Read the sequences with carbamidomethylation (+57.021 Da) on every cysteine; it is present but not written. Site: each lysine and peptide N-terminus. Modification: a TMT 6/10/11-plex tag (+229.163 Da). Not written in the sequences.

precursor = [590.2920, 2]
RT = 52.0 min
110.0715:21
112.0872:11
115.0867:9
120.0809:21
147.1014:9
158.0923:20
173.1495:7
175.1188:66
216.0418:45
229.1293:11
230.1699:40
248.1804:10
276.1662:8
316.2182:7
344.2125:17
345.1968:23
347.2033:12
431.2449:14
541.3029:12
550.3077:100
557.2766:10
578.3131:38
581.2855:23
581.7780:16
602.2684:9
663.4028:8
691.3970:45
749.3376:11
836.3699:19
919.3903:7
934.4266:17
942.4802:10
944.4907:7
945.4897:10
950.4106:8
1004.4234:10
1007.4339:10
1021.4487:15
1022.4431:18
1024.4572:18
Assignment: NSFLY(+79.97)AR
Confidence: confident, 99%
Close rivals: none found
Modifications: phosphorylation on Y5
Elemental formula: C48[13C]4H80N12[15N]O16P
Precursor error: +0.5 ppm
Bond coverage: 6 of 6
Neutral mass: 1178.569 Da
Residues the ladder does not order: none
Fragment matches:
110.0715:21 = ?
112.0872:11 = Imm-R-NH3
115.0867:9 = ?
120.0809:21 = Imm-F
147.1014:9 = ?
158.0923:20 = y(1)-NH3
173.1495:7 = ?
175.1188:66 = y(1)
216.0418:45 = Imm-Y(ph)
229.1293:11 = y(2)-NH3
230.1699:40 = cleaved tag
248.1804:10 = ?
276.1662:8 = ?
316.2182:7 = a(1)
344.2125:17 = b(1)
345.1968:23 = ?
347.2033:12 = ?
431.2449:14 = b(2)
541.3029:12 = parent-H3PO4++
550.3077:100 = ?
557.2766:10 = ?
578.3131:38 = b(3)
581.2855:23 = parent-H2O++
581.7780:16 = parent-NH3++
602.2684:9 = y(4)
663.4028:8 = a(4)
691.3970:45 = b(4)
749.3376:11 = y(5)
836.3699:19 = y(6)
919.3903:7 = ?
934.4266:17 = b(5)
942.4802:10 = ?
944.4907:7 = ?
945.4897:10 = ?
950.4106:8 = ?
1004.4234:10 = ?
1007.4339:10 = ?
1021.4487:15 = ?
1022.4431:18 = ?
1024.4572:18 = ?

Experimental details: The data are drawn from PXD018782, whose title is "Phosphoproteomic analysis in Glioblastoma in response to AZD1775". The sample was prepared from Homo sapiens. Experimental condition: strain: patient-derived xenograft line GBM84; material: glioblastoma xenograft tumour tissue; health: glioblastoma; method: TMT10plex labelling. The proteins were cleaved with trypsin. Fragmentation was carried out by HCD.